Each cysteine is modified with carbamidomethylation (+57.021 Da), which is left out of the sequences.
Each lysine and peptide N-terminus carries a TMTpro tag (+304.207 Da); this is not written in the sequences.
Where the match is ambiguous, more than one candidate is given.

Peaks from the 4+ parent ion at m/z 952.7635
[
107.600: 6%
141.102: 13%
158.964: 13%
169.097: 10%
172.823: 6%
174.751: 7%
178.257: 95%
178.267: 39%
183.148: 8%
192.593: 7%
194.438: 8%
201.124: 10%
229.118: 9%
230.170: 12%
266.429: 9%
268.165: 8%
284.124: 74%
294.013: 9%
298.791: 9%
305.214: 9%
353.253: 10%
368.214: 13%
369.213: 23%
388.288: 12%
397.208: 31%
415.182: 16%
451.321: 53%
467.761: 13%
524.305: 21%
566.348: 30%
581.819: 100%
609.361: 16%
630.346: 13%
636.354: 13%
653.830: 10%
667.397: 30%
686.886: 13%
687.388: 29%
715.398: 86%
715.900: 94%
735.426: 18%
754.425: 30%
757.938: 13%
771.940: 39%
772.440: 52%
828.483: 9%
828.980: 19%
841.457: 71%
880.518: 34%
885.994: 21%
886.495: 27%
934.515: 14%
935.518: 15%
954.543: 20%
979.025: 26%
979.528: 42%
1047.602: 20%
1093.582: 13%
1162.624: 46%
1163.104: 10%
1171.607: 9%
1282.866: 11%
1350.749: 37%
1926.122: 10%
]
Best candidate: GHHVAQLDPLGILDADLDSSVPADIISSTDK
Reliability: 0.99
Mods: only the fixed ones; Theoretical neutral mass: 3807.0187 Da; Protein: 2-oxoglutarate dehydrogenase complex component E1 (Ogdh, Q60597); Measured neutral mass: 3807.025 Da
Peak annotations:
[
107.600: 6% "n/a"
141.102: 13% "internal PA-CO"
158.964: 13% "n/a"
169.097: 10% "internal PA"
172.823: 6% "n/a"
174.751: 7% "n/a"
178.257: 95% "n/a"
178.267: 39% "n/a"
183.148: 8% "n/a"
192.593: 7% "n/a"
194.438: 8% "n/a"
201.124: 10% "internal IS"
229.118: 9% "internal LD"
230.170: 12% "n/a"
266.429: 9% "n/a"
268.165: 8% "internal PLG"
284.124: 74% "internal PAD"
294.013: 9% "n/a"
298.791: 9% "n/a"
305.214: 9% "intact tag"
353.253: 10% "n/a"
368.214: 13% "b4++"
369.213: 23% "n/a"
388.288: 12% "n/a"
397.208: 31% "internal PADI"
415.182: 16% "internal LDAD"
451.321: 53% "y1"
467.761: 13% "b6++"
524.305: 21% "b7++"
566.348: 30% "y2"
581.819: 100% "b8++"
609.361: 16% "internal PLGILD"
630.346: 13% "b9++"
636.354: 13% "b3"
653.830: 10% "n/a"
667.397: 30% "y3"
686.886: 13% "b10++"
687.388: 29% "n/a"
715.398: 86% "b11++"
715.900: 94% "b11++ isotope"
735.426: 18% "b4"
754.425: 30% "y4"
757.938: 13% "n/a"
771.940: 39% "b12++"
772.440: 52% "b12++ isotope"
828.483: 9% "b13++"
828.980: 19% "n/a"
841.457: 71% "y5"
880.518: 34% "n/a"
885.994: 21% "b14++"
886.495: 27% "b14++ isotope"
934.515: 14% "b6"
935.518: 15% "b6 isotope"
954.543: 20% "y6"
979.025: 26% "b16++"
979.528: 42% "b16++ isotope"
1047.602: 20% "b7"
1093.582: 13% "n/a"
1162.624: 46% "b8"
1163.104: 10% "n/a"
1171.607: 9% "b20-NH3++"
1282.866: 11% "n/a"
1350.749: 37% "y10"
1926.122: 10% "n/a"
]

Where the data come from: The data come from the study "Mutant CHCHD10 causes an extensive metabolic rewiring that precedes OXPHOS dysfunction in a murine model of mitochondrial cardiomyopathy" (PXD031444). Derived from Mus musculus. Recorded for this sample: material: heart. Digestion: trypsin. The measurements used Orbitrap Fusion Lumos as the mass spectrometer and HCD for fragmentation.